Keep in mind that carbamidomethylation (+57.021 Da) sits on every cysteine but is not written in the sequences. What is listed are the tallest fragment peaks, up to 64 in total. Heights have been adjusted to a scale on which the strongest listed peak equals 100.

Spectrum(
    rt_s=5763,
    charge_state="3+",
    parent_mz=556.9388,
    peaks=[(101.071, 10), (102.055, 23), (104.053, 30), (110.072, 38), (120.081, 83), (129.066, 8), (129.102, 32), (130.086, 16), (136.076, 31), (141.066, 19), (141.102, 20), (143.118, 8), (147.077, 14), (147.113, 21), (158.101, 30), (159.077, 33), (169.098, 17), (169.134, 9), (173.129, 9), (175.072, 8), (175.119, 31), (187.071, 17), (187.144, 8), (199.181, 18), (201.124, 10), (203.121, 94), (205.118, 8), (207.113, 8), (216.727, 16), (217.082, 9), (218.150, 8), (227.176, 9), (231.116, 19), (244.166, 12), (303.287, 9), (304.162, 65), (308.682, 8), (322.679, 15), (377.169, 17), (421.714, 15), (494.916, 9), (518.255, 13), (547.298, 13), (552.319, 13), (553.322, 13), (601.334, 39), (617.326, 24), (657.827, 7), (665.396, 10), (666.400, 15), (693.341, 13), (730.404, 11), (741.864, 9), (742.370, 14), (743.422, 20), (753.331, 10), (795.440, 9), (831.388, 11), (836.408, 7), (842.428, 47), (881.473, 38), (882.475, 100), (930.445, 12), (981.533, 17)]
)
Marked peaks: 175.119 [y1 +R]; 304.162 [y2 +E]; 518.255 [y4 +VD]; 617.326 [y5 +V]; 730.404 [y6 +L]; 657.827 [y11++]; 693.341 [y12++ +A]; 741.864 [y13++ +P]; 494.916 [y13+++]; 187.071 [b2 +GE]; 159.077 [a2]; 102.055 [Imm-E]; 110.072 [Imm-H]; 120.081 [Imm-F]; 742.370 [y13++ isotope]
Peptide: GEPAEGFNHLVVDER
P(correct): 0.99
Molecular formula: C72H109N21O25
Intensity explained: 29%
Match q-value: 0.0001
Protein's organism: Homo sapiens
Measured neutral mass: 1667.795 Da
Order not fixed by the main ion series: G1-E2, E5-H9, V12-D13

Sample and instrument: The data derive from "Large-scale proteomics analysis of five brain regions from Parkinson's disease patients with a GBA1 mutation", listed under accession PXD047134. Origin (species): Homo sapiens. Experimental condition: material: brain tissue; clinical group: control. Protease for the digest: trypsin. Mass spectrometer: Q Exactive HF. Fragmentation method: HCD.